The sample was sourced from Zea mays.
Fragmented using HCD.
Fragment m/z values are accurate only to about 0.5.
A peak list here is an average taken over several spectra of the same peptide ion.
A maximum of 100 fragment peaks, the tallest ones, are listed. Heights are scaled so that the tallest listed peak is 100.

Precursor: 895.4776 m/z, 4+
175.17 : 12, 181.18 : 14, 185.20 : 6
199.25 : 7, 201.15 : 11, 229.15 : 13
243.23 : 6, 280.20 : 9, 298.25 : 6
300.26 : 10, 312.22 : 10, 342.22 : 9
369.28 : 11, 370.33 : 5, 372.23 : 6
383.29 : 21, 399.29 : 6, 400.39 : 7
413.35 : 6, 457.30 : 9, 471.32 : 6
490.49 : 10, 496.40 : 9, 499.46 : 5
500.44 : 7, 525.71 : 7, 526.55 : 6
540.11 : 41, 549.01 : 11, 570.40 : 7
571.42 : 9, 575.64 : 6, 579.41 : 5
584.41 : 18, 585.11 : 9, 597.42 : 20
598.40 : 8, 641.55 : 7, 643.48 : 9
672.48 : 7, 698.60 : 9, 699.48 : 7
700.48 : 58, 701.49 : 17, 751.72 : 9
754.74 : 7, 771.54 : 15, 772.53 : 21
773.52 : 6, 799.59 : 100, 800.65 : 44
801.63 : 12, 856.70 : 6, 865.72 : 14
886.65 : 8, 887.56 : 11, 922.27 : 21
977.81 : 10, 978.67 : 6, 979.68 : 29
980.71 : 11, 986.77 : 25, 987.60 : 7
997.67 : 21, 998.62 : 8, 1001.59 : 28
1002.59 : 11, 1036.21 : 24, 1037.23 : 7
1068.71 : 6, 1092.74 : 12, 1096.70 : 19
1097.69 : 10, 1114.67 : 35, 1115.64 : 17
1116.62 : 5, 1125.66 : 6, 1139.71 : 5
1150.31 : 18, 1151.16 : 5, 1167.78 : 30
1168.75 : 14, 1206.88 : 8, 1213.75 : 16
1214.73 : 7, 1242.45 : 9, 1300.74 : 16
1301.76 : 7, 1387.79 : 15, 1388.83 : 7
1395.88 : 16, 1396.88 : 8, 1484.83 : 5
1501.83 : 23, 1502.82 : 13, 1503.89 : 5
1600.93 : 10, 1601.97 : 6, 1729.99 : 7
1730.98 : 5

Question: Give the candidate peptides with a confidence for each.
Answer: RVMIAEVPTVAIDLVEIEVNSSVLNDEFIAHR, very strong

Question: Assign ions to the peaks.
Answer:
  175.17 y1
  312.22 y2
  369.28 b3-H2O
  383.29 y3
  400.39 b7²⁺
  496.40 y4
  499.46 b9²⁺
  500.44 b4
  540.11 b10-H2O²⁺
  549.01 b10²⁺
  571.42 b5
  584.41 b11²⁺
  643.48 y5
  672.48 a6
  698.60 b13²⁺
  700.48 b6
  701.49 b6 isotope
  751.72 y13²⁺
  771.54 a7
  772.53 y6
  773.52 y6 isotope
  799.59 b7
  800.65 b7 isotope
  865.72 y15²⁺
  887.56 y7
  922.27 y16²⁺
  977.81 y17-H2O²⁺
  979.68 b9-H2O
  980.71 b9-H2O isotope
  986.77 y17²⁺
  997.67 b9
  998.62 b9 isotope
  1001.59 y8
  1002.59 y8 isotope
  1036.21 y18²⁺
  1068.71 a10
  1092.74 y19²⁺
  1114.67 y9
  1115.64 y9 isotope
  1150.31 y20²⁺
  1167.78 b11
  1168.75 b11 isotope
  1206.88 y21²⁺
  1213.75 y10
  1214.73 y10 isotope
  1242.45 y22²⁺
  1300.74 y11
  1301.76 y11 isotope
  1387.79 y12
  1388.83 y12 isotope
  1395.88 b13
  1396.88 b13 isotope
  1484.83 y13-NH3
  1501.83 y13
  1502.82 y13 isotope
  1600.93 y14
  1601.97 y14 isotope
  1729.99 y15
  1730.98 y15 isotope

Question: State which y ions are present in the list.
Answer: y1, y2, y3, y4, y5, y6, y7, y8, y9, y10, y11, y12, y13, y14, y15, y16, y17, y18, y19, y20, y21 and y22.

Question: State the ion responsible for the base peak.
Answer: m/z 799.59 is identified as b7, representing the first 7 residues (RVMIAEV), charge 1+.